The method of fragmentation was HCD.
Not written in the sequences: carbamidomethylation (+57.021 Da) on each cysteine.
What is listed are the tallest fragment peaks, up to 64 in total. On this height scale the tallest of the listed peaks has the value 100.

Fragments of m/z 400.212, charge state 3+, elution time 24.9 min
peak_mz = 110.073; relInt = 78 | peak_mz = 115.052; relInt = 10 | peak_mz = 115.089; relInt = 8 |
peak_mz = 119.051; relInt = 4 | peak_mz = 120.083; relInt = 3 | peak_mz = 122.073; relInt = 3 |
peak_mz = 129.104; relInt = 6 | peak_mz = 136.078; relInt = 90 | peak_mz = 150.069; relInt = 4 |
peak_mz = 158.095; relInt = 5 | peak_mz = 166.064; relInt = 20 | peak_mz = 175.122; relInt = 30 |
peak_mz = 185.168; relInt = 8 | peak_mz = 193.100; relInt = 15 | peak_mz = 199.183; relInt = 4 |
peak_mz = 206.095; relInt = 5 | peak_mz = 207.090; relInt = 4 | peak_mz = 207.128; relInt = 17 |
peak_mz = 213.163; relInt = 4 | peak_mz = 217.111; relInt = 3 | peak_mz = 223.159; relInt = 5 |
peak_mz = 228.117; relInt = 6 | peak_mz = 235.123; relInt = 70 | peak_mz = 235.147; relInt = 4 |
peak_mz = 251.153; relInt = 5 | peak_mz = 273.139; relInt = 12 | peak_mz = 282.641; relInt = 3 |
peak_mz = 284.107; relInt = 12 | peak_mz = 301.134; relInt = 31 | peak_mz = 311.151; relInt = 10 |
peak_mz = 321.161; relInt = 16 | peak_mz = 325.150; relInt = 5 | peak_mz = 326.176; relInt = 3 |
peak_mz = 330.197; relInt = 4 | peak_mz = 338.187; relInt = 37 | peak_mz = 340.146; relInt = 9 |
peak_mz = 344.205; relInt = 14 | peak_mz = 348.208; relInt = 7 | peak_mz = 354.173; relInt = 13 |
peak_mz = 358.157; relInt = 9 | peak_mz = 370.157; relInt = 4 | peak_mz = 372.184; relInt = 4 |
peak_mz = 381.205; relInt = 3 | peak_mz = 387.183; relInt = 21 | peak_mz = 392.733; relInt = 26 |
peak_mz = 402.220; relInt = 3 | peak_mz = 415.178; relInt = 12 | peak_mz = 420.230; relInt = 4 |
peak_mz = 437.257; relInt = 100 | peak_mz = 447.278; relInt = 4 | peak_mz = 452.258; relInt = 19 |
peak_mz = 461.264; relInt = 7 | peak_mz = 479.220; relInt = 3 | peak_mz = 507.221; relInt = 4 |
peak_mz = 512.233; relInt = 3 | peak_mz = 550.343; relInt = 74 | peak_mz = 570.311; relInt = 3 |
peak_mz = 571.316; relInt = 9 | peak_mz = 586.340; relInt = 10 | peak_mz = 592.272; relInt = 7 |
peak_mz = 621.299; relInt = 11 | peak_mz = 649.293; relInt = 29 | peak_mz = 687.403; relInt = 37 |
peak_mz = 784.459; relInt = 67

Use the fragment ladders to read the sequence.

Converting the precursor at m/z 400.212 (3+) to neutral mass gives 1197.614 Da.

The y-ion series, read from the C-terminus, with a start of 19.018 (water plus a proton):
y1 175.122: +156.104 = R
y2 338.187: +163.065 = Y
y3 437.257: +99.070 = V
y4 550.343: +113.086 = L/I
y5 687.403: +137.060 = H
y6 784.459: +97.056 = P
Last y ion to MH+: 414.16 = an open gap

b-ion ladder, read starting at the N-terminus, from a single proton (1.007):
b(n) 115.052: +114.045 = tentatively N, or G + G
b(n) 415.178: +300.126 = a gap that may be H + Y, or N + W (this step gives no order)
b(n) 512.233: +97.055 = P
b(n) 649.293: +137.060 = H

Combined: <114.045><300.126>PHLVYR. These steps give only the mass of each gap. L = Leu or Ile.

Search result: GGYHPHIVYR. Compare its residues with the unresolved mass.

114.045 Da is GG, whose residues add up to 114.043.
300.126 Da is YH, whose residues add up to 300.122.
Peptide mass: 1197.604 Da (calculated).

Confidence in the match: very high, 99%
Assignments:
110.073 Imm-H
115.052 b2
136.078 Imm-Y
158.095 y1-NH3
175.122 y1
185.168 internal IV-CO
207.128 internal HP-CO
213.163 internal IV
223.159 internal HI-CO
235.123 internal HP
251.153 internal HI
273.139 internal YH-CO
301.134 internal YH
321.161 y2-NH3
325.150 b6^2
338.187 y2
344.205 y5^2
348.208 internal PHI
358.157 internal GYH
372.184 internal HPH
381.205 y9^3
387.183 a4
392.733 y6^2
415.178 b4
420.230 y3-NH3
437.257 y3
447.278 internal PHIV
461.264 y7^2
512.233 b5
550.343 y4
621.299 a6
649.293 b6
687.403 y5
784.459 y6